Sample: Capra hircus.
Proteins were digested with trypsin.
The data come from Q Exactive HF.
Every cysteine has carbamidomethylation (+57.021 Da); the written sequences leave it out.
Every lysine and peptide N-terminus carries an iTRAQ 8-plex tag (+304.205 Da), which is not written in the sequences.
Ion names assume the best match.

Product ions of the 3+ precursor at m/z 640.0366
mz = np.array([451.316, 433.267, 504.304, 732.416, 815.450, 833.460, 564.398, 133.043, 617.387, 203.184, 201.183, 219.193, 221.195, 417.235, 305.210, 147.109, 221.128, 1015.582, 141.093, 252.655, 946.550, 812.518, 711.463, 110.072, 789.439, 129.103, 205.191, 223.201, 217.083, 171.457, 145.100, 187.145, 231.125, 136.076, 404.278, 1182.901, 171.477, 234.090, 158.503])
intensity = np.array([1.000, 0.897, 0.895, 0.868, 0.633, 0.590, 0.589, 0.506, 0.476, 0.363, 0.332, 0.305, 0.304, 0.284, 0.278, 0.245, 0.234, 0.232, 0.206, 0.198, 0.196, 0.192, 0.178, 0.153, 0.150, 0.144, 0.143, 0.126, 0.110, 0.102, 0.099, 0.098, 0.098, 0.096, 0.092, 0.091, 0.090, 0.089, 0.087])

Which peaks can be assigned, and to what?
y1 451.316 | y2 564.398 | y3 711.463 | y4 812.518 | b1 433.267 | b2 504.304 | b3 617.387 | b4 732.416 | b5 833.460 | b6 946.550 | b5-H2O 815.450 | immonium C(cam) 133.043 | whole tag 305.210

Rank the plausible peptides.
QAIDTICTFLK (99%)